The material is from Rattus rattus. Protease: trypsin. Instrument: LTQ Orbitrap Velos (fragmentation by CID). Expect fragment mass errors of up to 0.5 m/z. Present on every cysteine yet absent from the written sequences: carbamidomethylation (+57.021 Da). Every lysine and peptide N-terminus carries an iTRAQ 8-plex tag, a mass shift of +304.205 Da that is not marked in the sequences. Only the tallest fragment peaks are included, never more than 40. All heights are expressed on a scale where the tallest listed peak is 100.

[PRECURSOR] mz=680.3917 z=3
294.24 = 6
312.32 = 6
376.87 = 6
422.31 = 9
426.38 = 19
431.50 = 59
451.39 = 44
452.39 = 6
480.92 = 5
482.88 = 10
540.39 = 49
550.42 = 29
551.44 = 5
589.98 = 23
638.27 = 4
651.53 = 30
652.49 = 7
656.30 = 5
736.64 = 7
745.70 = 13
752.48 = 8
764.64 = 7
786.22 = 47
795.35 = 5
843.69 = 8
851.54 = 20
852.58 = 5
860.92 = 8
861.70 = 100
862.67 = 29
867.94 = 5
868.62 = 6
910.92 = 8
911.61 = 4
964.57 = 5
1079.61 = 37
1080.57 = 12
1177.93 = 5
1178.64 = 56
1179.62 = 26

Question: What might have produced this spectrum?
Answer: GM[+15.9949]NEVLDVPLTVK
Estimated confidence: confident, 99%
Runners-up: none in contention

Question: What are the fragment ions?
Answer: 426.38 is b5^2+ | 431.50 is y5^2+ | 451.39 is y1 | 452.39 is y1 isotope | 480.92 is y6^2+ | 482.88 is b6^2+ | 540.39 is b7^2+ | 550.42 is y2 | 551.44 is y2 isotope | 589.98 is b8^2+ | 651.53 is y3 | 652.49 is y3 isotope | 736.64 is b11-H2O^2+ | 745.70 is b11^2+ | 752.48 is b4 | 764.64 is y4 | 786.22 is b12-H2O^2+ | 843.69 is y5-H2O | 851.54 is b5 | 852.58 is b5 isotope | 861.70 is y5 | 862.67 is y5 isotope | 964.57 is b6 | 1079.61 is b7 | 1080.57 is b7 isotope | 1178.64 is b8 | 1179.62 is b8 isotope

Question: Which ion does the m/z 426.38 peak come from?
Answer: That's b5^2+ at m/z 426.38, in other words the first 5 residues (GMNEV), charge 2+.

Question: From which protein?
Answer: tRNA-dihydrouridine(47) synthase [NAD(P)(+)]-like (Dus3l, Q3KRC5, Rattus norvegicus), residues 413 to 425.

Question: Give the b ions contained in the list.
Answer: b4, b5, b6, b7, b8 and b11.